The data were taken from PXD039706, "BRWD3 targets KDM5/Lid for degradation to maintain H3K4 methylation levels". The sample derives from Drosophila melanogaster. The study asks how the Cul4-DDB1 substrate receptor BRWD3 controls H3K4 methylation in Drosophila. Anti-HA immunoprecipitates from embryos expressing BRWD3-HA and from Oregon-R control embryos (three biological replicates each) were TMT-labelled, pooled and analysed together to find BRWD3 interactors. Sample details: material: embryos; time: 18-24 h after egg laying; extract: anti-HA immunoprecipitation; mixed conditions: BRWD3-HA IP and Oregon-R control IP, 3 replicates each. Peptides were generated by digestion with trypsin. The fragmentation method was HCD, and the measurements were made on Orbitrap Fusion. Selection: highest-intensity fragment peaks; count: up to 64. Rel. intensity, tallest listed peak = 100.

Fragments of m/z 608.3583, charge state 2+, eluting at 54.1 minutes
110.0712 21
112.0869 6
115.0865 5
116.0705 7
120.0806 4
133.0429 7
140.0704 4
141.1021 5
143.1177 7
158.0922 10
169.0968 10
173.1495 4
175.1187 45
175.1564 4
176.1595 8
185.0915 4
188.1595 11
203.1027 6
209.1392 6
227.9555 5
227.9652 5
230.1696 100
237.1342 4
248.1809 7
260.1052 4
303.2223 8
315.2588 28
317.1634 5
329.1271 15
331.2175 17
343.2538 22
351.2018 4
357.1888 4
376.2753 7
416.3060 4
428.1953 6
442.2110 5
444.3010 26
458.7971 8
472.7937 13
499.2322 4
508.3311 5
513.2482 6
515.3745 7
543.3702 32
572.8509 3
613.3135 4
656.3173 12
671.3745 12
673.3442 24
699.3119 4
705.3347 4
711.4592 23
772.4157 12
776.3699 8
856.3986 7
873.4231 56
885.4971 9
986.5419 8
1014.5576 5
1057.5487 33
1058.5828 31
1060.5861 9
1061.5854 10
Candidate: [+229.1629]-TLVPAMQAR, 99%
Elemental formula: C50[13C]4H95N14[15N]O14S | Share of listed intensity explained: 44% | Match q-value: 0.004 | Protein match: 26S proteasome non-ATPase regulatory subunit 2 (Rpn1, Q9VW54) | Taxon: Drosophila melanogaster | Observed mass: 1214.702 Da | Specificity: one end was not made by the enzyme
Peak labels: 230.1696 is cleaved tag; 175.1187 is y1; 543.3702 is b3; 444.3010 is b2; 673.3442 is y6; 711.4592 is b5; 331.2175 is b1; 656.3173 is y6-NH3; 772.4157 is y7; 158.0922 is y1-NH3; 885.4971 is y8; 303.2223 is a1; 515.3745 is a3; 428.1953 is internal PAMQ; 112.0869 is immonium R-NH3; 416.3060 is a2; 499.2322 is internal PAMQA; 357.1888 is y3-NH3